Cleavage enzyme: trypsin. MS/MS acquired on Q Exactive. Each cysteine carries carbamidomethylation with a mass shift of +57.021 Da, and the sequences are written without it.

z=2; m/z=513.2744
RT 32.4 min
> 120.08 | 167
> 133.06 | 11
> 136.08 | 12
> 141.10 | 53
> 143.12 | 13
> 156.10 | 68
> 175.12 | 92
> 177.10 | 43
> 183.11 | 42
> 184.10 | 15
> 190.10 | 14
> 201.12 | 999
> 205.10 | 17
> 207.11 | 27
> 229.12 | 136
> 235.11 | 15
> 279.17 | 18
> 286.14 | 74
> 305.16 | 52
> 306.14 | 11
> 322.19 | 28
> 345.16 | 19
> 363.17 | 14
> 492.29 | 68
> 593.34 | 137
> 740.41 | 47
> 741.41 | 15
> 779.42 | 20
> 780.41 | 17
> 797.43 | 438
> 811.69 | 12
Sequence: not identified